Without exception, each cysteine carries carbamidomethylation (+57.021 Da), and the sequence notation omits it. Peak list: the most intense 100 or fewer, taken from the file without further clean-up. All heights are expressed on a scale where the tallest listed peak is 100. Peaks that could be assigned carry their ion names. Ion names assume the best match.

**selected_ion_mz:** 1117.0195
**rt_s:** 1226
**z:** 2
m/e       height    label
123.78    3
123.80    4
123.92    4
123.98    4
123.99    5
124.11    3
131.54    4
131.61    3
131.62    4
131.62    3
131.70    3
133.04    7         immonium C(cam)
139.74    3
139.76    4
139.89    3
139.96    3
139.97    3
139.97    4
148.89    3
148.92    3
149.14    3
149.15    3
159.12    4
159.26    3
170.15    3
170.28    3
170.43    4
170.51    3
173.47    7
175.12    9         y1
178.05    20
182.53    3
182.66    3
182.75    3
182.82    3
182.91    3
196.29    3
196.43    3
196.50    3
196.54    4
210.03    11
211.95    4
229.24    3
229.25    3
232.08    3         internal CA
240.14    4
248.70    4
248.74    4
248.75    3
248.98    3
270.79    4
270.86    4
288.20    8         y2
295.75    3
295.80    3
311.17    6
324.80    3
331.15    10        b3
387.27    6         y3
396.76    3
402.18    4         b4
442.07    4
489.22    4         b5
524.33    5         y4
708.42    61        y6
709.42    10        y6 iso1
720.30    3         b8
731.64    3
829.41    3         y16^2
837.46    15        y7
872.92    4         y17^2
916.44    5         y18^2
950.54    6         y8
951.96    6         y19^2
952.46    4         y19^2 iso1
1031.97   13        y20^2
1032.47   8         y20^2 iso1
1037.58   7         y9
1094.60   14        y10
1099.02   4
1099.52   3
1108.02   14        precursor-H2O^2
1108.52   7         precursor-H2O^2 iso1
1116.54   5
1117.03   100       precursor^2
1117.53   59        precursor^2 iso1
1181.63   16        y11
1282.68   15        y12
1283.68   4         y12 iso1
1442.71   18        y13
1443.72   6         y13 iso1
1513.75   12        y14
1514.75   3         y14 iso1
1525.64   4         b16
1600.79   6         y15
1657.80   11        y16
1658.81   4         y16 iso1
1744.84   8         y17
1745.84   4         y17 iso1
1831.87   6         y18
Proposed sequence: GICASSGSACTSGSLEPSHVLR
Reliability: 99%
Mods: only the fixed ones
Formula: C89H149N29O34S2
Mass error: -0.8 ppm
Cleavages seen: 19 of 21
Protein's organism: Kuenenia stuttgartiensis
Observed mass: 2232.024 Da
Residues whose order the peaks leave open: G1-I2, P17-S18

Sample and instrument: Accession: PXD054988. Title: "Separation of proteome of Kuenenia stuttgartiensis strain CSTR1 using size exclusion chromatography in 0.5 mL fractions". Taxonomy: Candidatus Kuenenia stuttgartensis. Digestion was done with trypsin. These are HCD spectra acquired on Orbitrap Fusion.